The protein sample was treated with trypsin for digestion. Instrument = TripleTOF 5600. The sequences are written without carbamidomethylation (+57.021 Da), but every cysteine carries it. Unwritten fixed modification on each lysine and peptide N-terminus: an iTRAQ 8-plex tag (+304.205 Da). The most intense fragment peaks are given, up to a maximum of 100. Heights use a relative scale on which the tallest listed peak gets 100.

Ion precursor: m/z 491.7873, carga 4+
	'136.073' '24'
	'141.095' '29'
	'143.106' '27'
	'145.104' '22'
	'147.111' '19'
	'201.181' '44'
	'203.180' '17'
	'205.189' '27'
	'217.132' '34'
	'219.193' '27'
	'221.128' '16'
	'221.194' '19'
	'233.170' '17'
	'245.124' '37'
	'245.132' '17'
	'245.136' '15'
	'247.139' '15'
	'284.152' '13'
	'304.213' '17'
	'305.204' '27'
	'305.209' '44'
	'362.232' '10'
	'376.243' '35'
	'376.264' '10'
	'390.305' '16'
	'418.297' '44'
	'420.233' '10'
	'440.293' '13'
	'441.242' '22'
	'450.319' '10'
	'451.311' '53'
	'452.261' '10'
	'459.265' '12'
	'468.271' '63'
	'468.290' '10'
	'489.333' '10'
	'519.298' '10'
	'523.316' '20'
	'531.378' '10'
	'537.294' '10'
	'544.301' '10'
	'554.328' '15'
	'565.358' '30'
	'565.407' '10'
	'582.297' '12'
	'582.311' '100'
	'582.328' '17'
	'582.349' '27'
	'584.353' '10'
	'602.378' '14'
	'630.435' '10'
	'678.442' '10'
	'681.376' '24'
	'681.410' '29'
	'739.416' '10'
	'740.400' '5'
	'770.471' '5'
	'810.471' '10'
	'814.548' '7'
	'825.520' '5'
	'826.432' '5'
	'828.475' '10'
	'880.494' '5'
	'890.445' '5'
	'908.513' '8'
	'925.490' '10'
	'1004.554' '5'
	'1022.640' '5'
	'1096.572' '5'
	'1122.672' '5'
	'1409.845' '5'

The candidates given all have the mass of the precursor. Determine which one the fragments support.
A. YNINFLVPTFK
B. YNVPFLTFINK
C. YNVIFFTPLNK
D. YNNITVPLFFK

B. b and y ion matches: 3 for A, 8 for B, 6 for C and 3 for D.

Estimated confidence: secure, 99%
Marked peaks:
mz,ion
136.073,Imm-Y
305.209,tag ion
451.311,y1+
468.271,b1+
554.328,a2+
565.358,y2+
582.311,b2+
678.442,y3+
681.376,b3+
825.520,y4+
925.490,b5+